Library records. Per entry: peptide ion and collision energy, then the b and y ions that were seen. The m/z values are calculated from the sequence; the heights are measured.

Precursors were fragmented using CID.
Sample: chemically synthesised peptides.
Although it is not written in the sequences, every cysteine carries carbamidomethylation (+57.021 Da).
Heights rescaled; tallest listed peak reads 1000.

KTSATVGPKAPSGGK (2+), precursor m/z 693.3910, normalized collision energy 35
629.344 (1000) [y14++];
798.447 (734) [y9];
445.241 (398) [y5];
741.425 (291) [y8];
588.335 (259) [b6];
897.515 (227) [y10];
578.820 (208) [y13++];
941.541 (202) [b10];
516.278 (183) [y6];
870.504 (152) [b9];
261.156 (144) [y3];
620.338 (132) [b14++];
1257.680 (130) [y14];
645.357 (130) [b7];
388.219 (130) [b4];
998.563 (128) [y11];
1125.626 (99) [b12];
317.182 (91) [b3];
644.373 (84) [y7];
1156.632 (67) [y13];
1239.669 (63) [b14];
742.409 (56) [b8];
1069.600 (49) [y12];
1038.594 (41) [b11];
371.216 (21) [y8++];
371.708 (21) [b8++];
489.267 (19) [b5];
499.785 (18) [y11++];
323.182 (12) [b7++];
1182.648 (10) [b13]

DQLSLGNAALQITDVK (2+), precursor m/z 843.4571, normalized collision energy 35
1129.621 (1000) [y11];
816.483 (829) [y7];
703.398 (674) [y6];
983.516 (657) [b10];
887.520 (618) [y8];
799.394 (511) [b8];
1329.737 (432) [y13];
575.340 (399) [y5];
462.256 (383) [y4];
1242.705 (351) [y12];
1539.801 (336) [b15];
1224.658 (328) [b12];
1072.600 (316) [y10];
958.557 (292) [y9];
1111.574 (276) [b11];
721.914 (249) [y14++];
1325.706 (242) [b13];
870.432 (222) [b9];
728.357 (201) [b7];
361.208 (196) [y3];
357.177 (167) [b3];
785.944 (130) [y15++];
444.209 (117) [b4];
444.263 (117) [y8++];
1440.733 (115) [b14];
557.293 (112) [b5];
1442.821 (94) [y14];
614.314 (74) [b6];
665.372 (54) [y13++];
246.181 (41) [y2];
244.093 (39) [b2];
565.314 (25) [y11++]

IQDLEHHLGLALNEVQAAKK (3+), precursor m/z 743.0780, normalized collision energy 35
614.328 (1000) [b11++];
727.891 (773) [b13++];
993.542 (752) [y18++];
644.409 (545) [y6];
936.029 (489) [y17++];
887.495 (450) [y8];
792.412 (440) [b14++];
621.364 (439) [y12++];
1000.579 (432) [y9];
814.965 (416) [y15++];
677.906 (409) [y13++];
773.452 (308) [y7];
522.267 (307) [b9++];
670.870 (303) [b12++];
1071.616 (290) [y10];
986.505 (273) [b8];
873.421 (236) [b7];
599.304 (236) [b5];
536.311 (226) [y10++];
545.341 (221) [y5];
1241.721 (216) [y12];
357.177 (203) [b3];
1043.527 (184) [b9];
1041.061 (178) [b19++];
470.261 (160) [b4];
242.150 (151) [b2];
417.282 (138) [y4];
1057.571 (126) [y19++];
275.208 (124) [y2];
1156.611 (112) [b10];
346.245 (103) [y3];
444.251 (100) [y8++];
1340.732 (94) [b12];
437.214 (86) [b7++];
1184.700 (76) [y11];
493.756 (66) [b8++];
387.229 (64) [y7++];
1227.648 (54) [b11];
273.174 (26) [y5++];
322.708 (21) [y6++];
1491.864 (17) [y14];
1682.886 (16) [b15];
746.436 (12) [y14++];
1454.775 (10) [b13]

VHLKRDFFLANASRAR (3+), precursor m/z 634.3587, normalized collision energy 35
576.817 (1000) [y10++];
614.353 (856) [b10++];
749.442 (462) [b6];
863.979 (416) [b15++];
237.135 (386) [b2];
832.971 (369) [y14++];
578.835 (304) [b9++];
828.460 (286) [b14++];
350.219 (191) [b3];
750.410 (188) [b13++];
674.369 (183) [y6];
745.406 (171) [y7];
522.293 (164) [b8++];
706.893 (145) [b12++];
489.289 (127) [y4];
671.375 (122) [b11++];
560.326 (102) [y5];
776.429 (101) [y13++];
429.749 (97) [y8++];
373.207 (93) [y7++];
712.381 (64) [y12++];
246.156 (61) [y2];
503.283 (55) [y9++];
337.688 (52) [y6++];
858.490 (51) [y8];
1043.578 (51) [b8];
896.510 (47) [b7];
478.314 (44) [b4];
375.224 (41) [b6++];
1156.663 (35) [b9];
280.667 (34) [y5++];
1227.700 (33) [b10];
901.500 (31) [y15++];
402.257 (21) [y3];
245.148 (13) [y4++];
1341.743 (12) [b11];
1152.627 (12) [y10];
448.759 (11) [b7++];
1005.559 (6) [y9];
1267.654 (6) [y11];
317.711 (4) [b5++];
1499.812 (3) [b13];
1412.780 (2) [b12]

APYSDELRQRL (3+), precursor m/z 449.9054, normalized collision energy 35
590.309 (1000) [y9++];
343.227 (356) [y5++];
638.836 (245) [y10++];
508.778 (203) [y8++];
407.748 (111) [y6++];
608.807 (107) [b10++];
169.097 (72) [b2];
419.193 (52) [b4];
663.262 (51) [b6];
465.262 (39) [y7++];
132.102 (30) [y1];
286.685 (29) [y4++];
332.160 (24) [b3];
534.219 (22) [b5];
416.262 (21) [y3];
530.757 (14) [b9++];
572.363 (10) [y4];
288.203 (6) [y2];
685.447 (3) [y5];
1060.506 (1) [b9];
776.346 (1) [b7];
814.489 (1) [y6]

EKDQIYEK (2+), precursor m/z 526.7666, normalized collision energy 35
795.388 (1000) [y6];
439.219 (681) [y3];
462.245 (582) [y7++];
680.361 (385) [y5];
552.303 (357) [y4];
906.420 (225) [b7];
276.155 (187) [y2];
258.145 (168) [b2];
373.172 (159) [b3];
501.230 (149) [b4];
389.193 (121) [b6++];
777.378 (100) [b6];
453.714 (93) [b7++];
614.314 (71) [b5];
340.684 (44) [y5++];
251.119 (24) [b4++];
923.483 (11) [y7]

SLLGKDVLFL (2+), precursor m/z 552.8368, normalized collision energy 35
487.289 (1000) [b9++];
826.503 (921) [b8];
904.550 (510) [y8];
279.170 (490) [y2];
452.779 (408) [y8++];
791.466 (348) [y7];
973.572 (340) [b9];
201.123 (180) [b2];
713.419 (166) [b7];
314.207 (103) [b3];
499.324 (98) [b5];
392.254 (78) [y3];
509.321 (55) [y9++];
413.755 (41) [b8++];
734.445 (24) [y6];
606.350 (16) [y5];
371.229 (15) [b4];
614.351 (15) [b6];
491.323 (9) [y4];
396.237 (3) [y7++];
357.213 (2) [b7++];
250.166 (1) [b5++];
1017.634 (1) [y9]

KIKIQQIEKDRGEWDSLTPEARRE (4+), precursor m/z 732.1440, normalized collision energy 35
529.783 (1000) [y9++];
895.463 (980) [y22+++];
852.567 (927) [b7];
852.765 (927) [y21+++];
933.158 (613) [y23+++];
934.505 (480) [b15++];
567.948 (333) [y14+++];
680.336 (170) [y11++];
723.727 (151) [b18+++];
584.997 (144) [b14+++];
772.384 (137) [y19+++];
851.419 (124) [y14++];
531.300 (119) [y4];
773.368 (110) [y13++];
926.839 (104) [b23+++];
486.267 (103) [y8++];
648.989 (94) [y16+++];
1034.563 (86) [b17++];
783.952 (84) [b13++];
981.609 (83) [b8];
692.003 (81) [y17+++];
370.245 (69) [b6++];
370.281 (69) [b3];
370.573 (69) [b9+++];
690.920 (66) [b11++];
266.154 (65) [y4++];
606.291 (64) [y15+++];
1085.087 (57) [b18++];
978.021 (50) [b16++];
757.395 (49) [y6];
660.342 (47) [y5];
690.044 (47) [b17+++];
652.350 (44) [b16+++];
612.869 (42) [b10++];
1198.134 (42) [b20++];
1224.731 (41) [b10];
379.201 (40) [y6++];
611.424 (37) [b5];
972.980 (32) [y16++];
858.443 (30) [y7];
242.186 (30) [b2];
587.297 (26) [y10++];
483.365 (26) [b4];
908.932 (23) [y15++];
623.339 (21) [b15+++];
719.430 (21) [b12++];
429.725 (20) [y7++];
353.524 (20) [y9+++];
971.527 (19) [y8];
1037.501 (18) [y17++];
1058.559 (17) [y9];
822.771 (16) [b21+++];
491.308 (15) [b8++];
739.482 (15) [b6];
453.893 (14) [y11+++];
304.162 (14) [y2];
460.263 (13) [y3];
744.857 (13) [y12++];
284.860 (13) [b7+++];
522.970 (12) [b13+++];
1109.704 (12) [b9];
555.356 (10) [b9++];
799.092 (10) [b20+++];
327.875 (9) [b8+++];
515.915 (9) [y13+++];
460.949 (7) [b11+++];
1133.613 (6) [b19++];
479.956 (6) [b12+++];
286.819 (5) [y7+++];
1158.072 (5) [y19++];
1173.586 (4) [y10];
247.166 (4) [b6+++];
1222.102 (4) [y20++];
306.216 (3) [b5++];
408.915 (3) [b10+++];
253.137 (3) [y6+++];
1233.653 (2) [b21++];
391.867 (2) [y10+++];
330.675 (1) [y5++];
1311.703 (1) [b22++];
1566.896 (1) [b13];
1342.691 (1) [y22++];
1545.729 (1) [y13];
1437.854 (1) [b12];
1359.665 (1) [y11];
1278.644 (1) [y21++]

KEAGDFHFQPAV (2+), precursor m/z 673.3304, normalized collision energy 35
1060.485 (1000) [b9];
614.791 (776) [b11++];
286.176 (354) [y3];
932.426 (183) [b8];
530.746 (161) [b9++];
785.358 (136) [b7];
579.272 (117) [b10++];
845.430 (114) [y7];
501.230 (105) [b5];
1217.559 (83) [y11];
1088.516 (76) [y10];
698.362 (58) [y6];
648.299 (58) [b6];
414.235 (36) [y4];
561.303 (26) [y5];
1017.479 (23) [y9];
609.283 (19) [y11++];
258.145 (13) [b2];
960.457 (7) [y8];
329.182 (7) [b3];
466.717 (7) [b8++];
1228.575 (5) [b11];
393.182 (3) [b7++];
386.203 (3) [b4];
1157.537 (1) [b10];
189.123 (1) [y2]